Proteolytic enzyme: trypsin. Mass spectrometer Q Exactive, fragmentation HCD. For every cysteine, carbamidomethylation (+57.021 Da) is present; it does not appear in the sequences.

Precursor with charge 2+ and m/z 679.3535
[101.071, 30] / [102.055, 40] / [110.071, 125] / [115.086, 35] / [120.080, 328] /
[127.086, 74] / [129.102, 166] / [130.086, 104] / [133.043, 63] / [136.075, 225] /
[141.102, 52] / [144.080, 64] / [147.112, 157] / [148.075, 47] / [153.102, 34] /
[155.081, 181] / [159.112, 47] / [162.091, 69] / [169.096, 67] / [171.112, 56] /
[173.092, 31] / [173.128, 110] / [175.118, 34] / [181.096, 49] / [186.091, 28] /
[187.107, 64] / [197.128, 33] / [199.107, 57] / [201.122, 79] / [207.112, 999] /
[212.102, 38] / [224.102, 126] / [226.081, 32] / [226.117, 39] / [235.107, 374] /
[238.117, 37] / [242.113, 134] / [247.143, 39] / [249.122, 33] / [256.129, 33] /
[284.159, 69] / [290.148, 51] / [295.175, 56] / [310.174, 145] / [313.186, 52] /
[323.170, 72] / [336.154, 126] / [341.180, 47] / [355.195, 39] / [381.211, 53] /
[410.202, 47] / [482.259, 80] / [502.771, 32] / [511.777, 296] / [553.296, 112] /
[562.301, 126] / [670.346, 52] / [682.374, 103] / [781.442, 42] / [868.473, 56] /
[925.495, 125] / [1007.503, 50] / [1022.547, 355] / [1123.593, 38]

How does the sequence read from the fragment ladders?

In neutral form, the 2+ precursor at m/z 679.3535 has a mass of 1356.692 Da.

y ions in order from the C-terminus, measured from water plus a proton (19.018):
y1 147.112: +128.094 = K
y2 310.174: +163.062 = Y
y3 381.211: +71.037 = A
y4 482.259: +101.048 = T
y6 682.374: +200.115 = a gap consistent with L/I + S, or T + V
y7 781.442: +99.068 = V
y8 868.473: +87.031 = S
y9 925.495: +57.022 = G
y10 1022.547: +97.052 = P
y11 1123.593: +101.046 = T
The whole peptide (MH+) lies 234.11 above the last y ion, matching a gap consistent with A + Y, or F + S, or H + P

b ions read from the N-terminal end; the starting point is a proton (1.007):
b2 235.107: +234.100 = a gap consistent with A + Y, or F + S, or H + P
b3 336.154: +101.047 = T

The steps fix {234.100}TPGSV{200.115}TAYK, where a mass stands for residues that they leave open.

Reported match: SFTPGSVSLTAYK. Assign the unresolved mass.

SF weighs 234.100, for the gap of 234.100.
SL weighs 200.116, for the gap of 200.115.
Total: 1356.693 Da calculated, 1356.692 Da from the precursor.

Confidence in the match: almost certain
Fragment assignments: 207.112 is a2; 235.107 is b2; 1022.547 is y10; 120.080 is F immonium; 511.777 is y10++; 136.075 is Y immonium; 155.081 is int(PG); 129.102 is y1-H2O; 147.112 is y1; 310.174 is y2; 242.113 is int(PGS); 562.301 is y11++; 336.154 is b3; 224.102 is int(PGS-H2O); 925.495 is y9; 553.296 is y11-H2O++; 173.128 is int(SL-CO); 130.086 is y1-NH3; 682.374 is y6; 482.259 is y4; 201.122 is int(SL); 127.086 is int(PG-CO); 169.096 is int(SV-H2O); 187.107 is int(SV); 199.107 is int(TP); 171.112 is int(TP-CO); 868.473 is y8; 381.211 is y3; 670.346 is parent-H2O++; 181.096 is int(TP-H2O); 159.112 is int(SV-CO); 341.180 is int(PGSV); 781.442 is y7; 1123.593 is y11; 238.117 is int(TPG-H2O); 249.122 is int(FT); 256.129 is int(TPG); 502.771 is y10-H2O++; 173.092 is int(TA)